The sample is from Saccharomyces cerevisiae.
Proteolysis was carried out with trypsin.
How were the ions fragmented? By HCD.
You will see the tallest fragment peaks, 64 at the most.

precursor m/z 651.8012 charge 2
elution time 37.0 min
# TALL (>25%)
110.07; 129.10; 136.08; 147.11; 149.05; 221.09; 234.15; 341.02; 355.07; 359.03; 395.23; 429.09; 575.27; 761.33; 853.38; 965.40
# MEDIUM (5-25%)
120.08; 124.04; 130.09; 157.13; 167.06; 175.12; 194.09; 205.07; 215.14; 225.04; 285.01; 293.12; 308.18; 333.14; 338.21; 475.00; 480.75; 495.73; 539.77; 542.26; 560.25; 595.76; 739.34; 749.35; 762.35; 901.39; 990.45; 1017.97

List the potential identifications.
(-17.03)-QLIGM(+15.99)GEPDESK, 99%

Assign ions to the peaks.
m/z 575.27: y5
m/z 761.33: y7
m/z 129.10: y1-H2O
m/z 395.23: b4
m/z 965.40: y9
m/z 234.15: y2
m/z 147.11: y1
m/z 901.39: y9-CH4SO
m/z 338.21: b3
m/z 130.09: y1-NH3

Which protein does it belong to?
Putative N-terminal acetyltransferase 2 (NAT2, P37293), residues 140 to 151.

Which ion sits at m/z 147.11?
Assignment for m/z 147.11: y1, i.e. the last residue (K), charge 1+.

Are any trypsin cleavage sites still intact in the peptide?
Missed sites: 0.